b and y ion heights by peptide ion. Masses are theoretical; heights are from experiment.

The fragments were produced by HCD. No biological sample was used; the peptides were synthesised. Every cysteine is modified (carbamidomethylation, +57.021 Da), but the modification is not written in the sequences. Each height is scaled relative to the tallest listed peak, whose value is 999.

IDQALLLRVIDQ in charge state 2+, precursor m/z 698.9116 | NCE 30
• 147.076 — 480 y1;
• 229.118 — 280 b2;
• 262.103 — 979 y2;
• 357.177 — 639 b3;
• 375.187 — 90 y3;
• 428.214 — 679 b4;
• 462.287 — 150 b8²⁺;
• 474.256 — 40 y4;
• 511.821 — 50 b9²⁺;
• 541.298 — 330 b5;
• 584.856 — 10 y10²⁺;
• 630.357 — 529 y5;
• 654.382 — 130 b6;
• 743.441 — 849 y6;
• 767.466 — 20 b7;
• 856.525 — 999 y7;
• 923.567 — 160 b8;
• 969.609 — 709 y8;
• 1022.636 — 290 b9;
• 1040.646 — 460 y9;
• 1135.720 — 410 b10;
• 1168.705 — 90 y10;
• 1250.747 — 190 b11;
• 1283.732 — 140 y11

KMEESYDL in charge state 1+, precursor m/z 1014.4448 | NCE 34
• 247.129 — 210 y2;
• 260.143 — 380 b2;
• 389.185 — 769 b3;
• 410.192 — 100 y3;
• 497.224 — 50 y4;
• 518.228 — 649 b4;
• 605.260 — 509 b5;
• 626.267 — 30 y5;
• 768.323 — 549 b6;
• 883.350 — 999 b7

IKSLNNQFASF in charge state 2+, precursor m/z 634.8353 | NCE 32
• 166.086 — 999 y1;
• 242.186 — 100 b2;
• 253.118 — 889 y2;
• 324.155 — 50 y3;
• 329.218 — 40 b3;
• 335.698 — 20 b6²⁺;
• 399.727 — 90 b7²⁺;
• 471.224 — 10 y4;
• 473.261 — 50 b8²⁺;
• 556.345 — 50 b5;
• 670.388 — 50 b6;
• 798.447 — 200 b7;
• 945.515 — 110 b8;
• 1016.552 — 140 b9;
• 1103.584 — 40 b10

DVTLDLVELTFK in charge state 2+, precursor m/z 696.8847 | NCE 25
• 147.113 — 50 y1;
• 215.103 — 450 b2;
• 294.181 — 130 y2;
• 316.150 — 549 b3;
• 395.229 — 200 y3;
• 429.234 — 110 b4;
• 508.313 — 150 y4;
• 539.313 — 30 y9²⁺;
• 544.261 — 180 b5;
• 589.837 — 370 y10²⁺;
• 637.356 — 390 y5;
• 657.345 — 170 b6;
• 736.424 — 480 y6;
• 756.414 — 90 b7;
• 849.508 — 290 y7;
• 885.456 — 60 b8;
• 964.535 — 999 y8;
• 998.540 — 40 b9;
• 1077.619 — 380 y9;
• 1099.588 — 20 b10;
• 1178.667 — 559 y10

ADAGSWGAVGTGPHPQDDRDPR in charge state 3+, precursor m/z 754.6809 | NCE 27
• 175.119 — 30 y1;
• 187.071 — 40 b2;
• 258.108 — 20 b3;
• 272.172 — 999 y2;
• 315.130 — 10 b4;
• 402.162 — 50 b5;
• 499.736 — 20 y8²⁺;
• 543.300 — 20 y4;
• 588.241 — 30 b6;
• 616.792 — 20 y10²⁺;
• 645.303 — 30 y11²⁺;
• 658.327 — 20 y5;
• 716.300 — 30 b8;
• 724.337 — 190 y13²⁺;
• 745.345 — 40 b16²⁺;
• 773.871 — 130 y14²⁺;
• 809.390 — 110 y15²⁺;
• 815.368 — 20 b9;
• 837.901 — 420 y16²⁺;
• 930.940 — 200 y17²⁺;
• 974.456 — 80 y18²⁺;
• 995.936 — 519 b20²⁺;
• 1002.967 — 100 y19²⁺;
• 1038.486 — 50 y20²⁺;
• 1264.571 — 40 b14

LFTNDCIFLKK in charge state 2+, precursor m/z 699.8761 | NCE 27
• 147.113 — 210 y1;
• 261.160 — 589 b2;
• 275.208 — 250 y2;
• 362.207 — 120 b3;
• 388.292 — 140 y3;
• 462.255 — 10 y7²⁺;
• 476.250 — 10 b4;
• 519.276 — 100 y8²⁺;
• 535.360 — 220 y4;
• 569.800 — 959 y9²⁺;
• 591.277 — 80 b5;
• 643.334 — 609 y10²⁺;
• 648.444 — 60 y5;
• 751.308 — 60 b6;
• 808.475 — 230 y6;
• 864.392 — 60 b7;
• 923.502 — 210 y7;
• 1011.460 — 40 b8;
• 1037.545 — 360 y8;
• 1124.544 — 30 b9;
• 1138.593 — 999 y9;
• 1285.661 — 80 y10

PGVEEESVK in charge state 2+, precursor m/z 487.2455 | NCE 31
• 147.113 — 420 y1;
• 155.081 — 599 b2;
• 246.181 — 50 y2;
• 254.150 — 200 b3;
• 333.213 — 130 y3;
• 383.193 — 120 b4;
• 462.256 — 110 y4;
• 512.235 — 50 b5;
• 591.298 — 180 y5;
• 641.278 — 70 b6;
• 720.341 — 400 y6;
• 728.310 — 110 b7;
• 819.409 — 290 y7;
• 827.378 — 30 b8;
• 876.431 — 999 y8

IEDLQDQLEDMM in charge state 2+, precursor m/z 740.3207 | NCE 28
• 150.058 — 999 y1;
• 281.099 — 719 y2;
• 358.161 — 969 b3;
• 396.126 — 200 y3;
• 471.245 — 170 b4;
• 525.168 — 140 y4;
• 599.304 — 529 b5;
• 638.252 — 190 y5;
• 714.330 — 380 b6;
• 842.389 — 689 b7;
• 955.473 — 509 b8;
• 1084.516 — 190 b9;
• 1199.543 — 939 b10

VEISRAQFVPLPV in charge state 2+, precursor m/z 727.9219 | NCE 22
• 215.139 — 999 y2;
• 229.118 — 10 b2;
• 425.276 — 470 y4;
• 466.253 — 10 b8²⁺;
• 515.788 — 70 b9²⁺;
• 524.344 — 70 y5;
• 564.314 — 140 b10²⁺;
• 620.856 — 120 b11²⁺;
• 669.382 — 40 b12²⁺;
• 671.413 — 10 y6;
• 784.431 — 30 b7;
• 931.500 — 80 b8;
• 1030.568 — 599 b9;
• 1240.705 — 539 b11

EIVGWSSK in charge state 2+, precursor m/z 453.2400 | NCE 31
• 147.113 — 90 y1;
• 234.145 — 190 y2;
• 243.134 — 120 b2;
• 321.177 — 460 y3;
• 332.177 — 70 y6²⁺;
• 507.256 — 170 y4;
• 564.278 — 999 y5;
• 663.346 — 609 y6;
• 776.430 — 10 y7

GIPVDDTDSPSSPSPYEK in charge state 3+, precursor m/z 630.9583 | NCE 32
• 147.113 — 634 y1;
• 171.113 — 615 b2;
• 268.166 — 77 b3;
• 276.155 — 365 y2;
• 312.155 — 768 y5²⁺;
• 360.682 — 58 y6²⁺;
• 404.198 — 77 y7²⁺;
• 439.219 — 365 y3;
• 496.240 — 826 y9²⁺;
• 536.271 — 692 y4;
• 597.270 — 173 y11²⁺;
• 623.304 — 403 y5;
• 720.356 — 999 y6;
• 762.820 — 115 y14²⁺;
• 807.388 — 634 y7;
• 812.355 — 115 y15²⁺;
• 860.881 — 500 y16²⁺;
• 894.420 — 577 y8;
• 900.395 — 77 b9;
• 991.473 — 692 y9;
• 1078.505 — 288 y10;
• 1193.532 — 115 y11;
• 1294.580 — 77 y12;
• 1409.607 — 77 y13;
• 1524.634 — 135 y14

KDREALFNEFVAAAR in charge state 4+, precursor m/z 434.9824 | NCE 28
• 175.119 — 80 y1;
• 194.619 — 40 y4²⁺;
• 244.153 — 40 y5²⁺;
• 246.156 — 70 y2;
• 317.193 — 230 y3;
• 357.201 — 30 b6²⁺;
• 368.521 — 20 b9³⁺;
• 388.230 — 999 y4;
• 430.735 — 70 b7²⁺;
• 487.299 — 440 y5;
• 487.756 — 230 b8²⁺;
• 552.278 — 909 b9²⁺;
• 625.812 — 310 b10²⁺;
• 634.367 — 60 y6;
• 675.346 — 40 b11²⁺;
• 713.394 — 20 b6;
• 860.462 — 40 b7;
• 1103.548 — 20 b9